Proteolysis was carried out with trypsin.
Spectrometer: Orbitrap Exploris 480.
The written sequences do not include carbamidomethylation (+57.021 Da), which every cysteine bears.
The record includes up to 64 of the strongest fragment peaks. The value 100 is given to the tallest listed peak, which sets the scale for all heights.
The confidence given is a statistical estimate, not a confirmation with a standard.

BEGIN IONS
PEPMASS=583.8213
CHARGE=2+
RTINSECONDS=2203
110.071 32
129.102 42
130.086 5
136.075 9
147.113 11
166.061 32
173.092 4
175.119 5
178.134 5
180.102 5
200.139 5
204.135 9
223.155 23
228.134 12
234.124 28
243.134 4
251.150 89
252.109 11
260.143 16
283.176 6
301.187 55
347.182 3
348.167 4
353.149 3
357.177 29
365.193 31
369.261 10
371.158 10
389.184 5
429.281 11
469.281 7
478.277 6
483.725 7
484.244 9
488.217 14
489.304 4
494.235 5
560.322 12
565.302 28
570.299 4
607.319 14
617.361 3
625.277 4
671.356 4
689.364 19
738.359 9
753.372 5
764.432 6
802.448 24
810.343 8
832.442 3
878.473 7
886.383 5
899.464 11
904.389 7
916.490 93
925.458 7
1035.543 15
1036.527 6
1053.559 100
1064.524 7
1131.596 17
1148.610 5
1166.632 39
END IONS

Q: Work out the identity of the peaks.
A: 110.071 immonium H, 129.102 y1-H2O, 130.086 y1-NH3, 147.113 y1, 200.139 int NI-CO, 204.135 y2, 223.155 a2, 228.134 int NI, 243.134 int IE, 251.150 b2, 252.109 int HN, 260.143 int MK, 283.176 y3-H2O, 301.187 y3, 347.182 b3-H2O, 348.167 b3-NH3, 357.177 int NIE, 365.193 b3, 389.184 int EMK, 429.281 y4, 478.277 b4, 488.217 int NIEM, 494.235 int HNIE, 560.322 y5, 607.319 b5, 671.356 y6-H2O, 689.364 y6, 738.359 b6, 802.448 y7, 899.464 y8-NH3, 916.490 y8, 1035.543 y9-H2O, 1036.527 y9-NH3, 1053.559 y9, 1166.632 prec

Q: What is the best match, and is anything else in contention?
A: LHNIEMKPGK - high, 99%

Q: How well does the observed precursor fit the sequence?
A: That is an error of +0.2 ppm, since the calculated m/z is 583.8212.

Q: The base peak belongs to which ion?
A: The ion y9 accounts for m/z 1053.559: the last 9 residues (HNIEMKPGK), charge 1+.

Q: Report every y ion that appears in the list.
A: y1, y2, y3, y4, y5, y6, y7, y8 and y9.

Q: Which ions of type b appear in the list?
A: b2, b3, b4, b5 and b6.